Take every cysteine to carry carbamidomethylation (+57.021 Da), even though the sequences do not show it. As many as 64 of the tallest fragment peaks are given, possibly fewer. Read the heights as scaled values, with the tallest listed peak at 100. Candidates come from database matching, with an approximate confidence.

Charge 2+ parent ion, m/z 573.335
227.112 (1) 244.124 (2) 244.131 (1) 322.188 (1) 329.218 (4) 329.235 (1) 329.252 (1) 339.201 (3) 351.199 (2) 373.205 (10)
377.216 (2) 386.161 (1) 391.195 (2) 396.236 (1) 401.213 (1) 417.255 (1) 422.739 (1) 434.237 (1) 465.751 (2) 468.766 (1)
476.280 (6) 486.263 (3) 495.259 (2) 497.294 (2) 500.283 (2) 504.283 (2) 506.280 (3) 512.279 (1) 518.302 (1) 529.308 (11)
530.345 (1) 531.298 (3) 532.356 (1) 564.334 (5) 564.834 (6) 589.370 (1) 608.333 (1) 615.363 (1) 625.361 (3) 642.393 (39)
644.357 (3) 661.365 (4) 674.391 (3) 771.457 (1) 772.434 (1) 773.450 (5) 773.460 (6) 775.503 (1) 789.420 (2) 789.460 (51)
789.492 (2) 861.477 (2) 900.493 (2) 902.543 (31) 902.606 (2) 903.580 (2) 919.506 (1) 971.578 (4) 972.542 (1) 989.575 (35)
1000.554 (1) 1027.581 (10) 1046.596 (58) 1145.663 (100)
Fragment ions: b_3 244.131, b_4-H2O 339.201, y_3 373.205, b_9++ 500.283, b_5 504.283, y_4-NH3 512.279, y_4 529.308, internal-LFLR 530.345, p-H2O++ 564.334, p-H2O++ isotope 564.834, y_5-NH3 625.361, y_5 642.393, y_6-NH3 772.434, b_7 773.460, y_6 789.460, y_7 902.543, y_8-NH3 972.542, y_8 989.575, y_9 1046.596, p 1145.663
Suggested sequence: VGSLFLRPEK
Probability correct: 0.99
Other candidates: none in contention
Molecular formula: C53H88N14O14; Theoretical neutral mass: 1144.6604 Da; Share of listed intensity explained: 79%; Bond coverage: 8 of 9; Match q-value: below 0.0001; Protein match: Arginine N-succinyltransferase, beta chain (CCNA_01678, A0A0H3CA03); Position in protein: 122-131; Organism: Caulobacter vibrioides; Cleavage: one end was not made by the enzyme; Order not shown by the fragments: P8-E9

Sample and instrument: The material is from Caulobacter vibrioides NA1000. Sample details: strain: NA1000; medium: PYE. Enzyme used for proteolysis: trypsin. Instrument used: timsTOF Pro.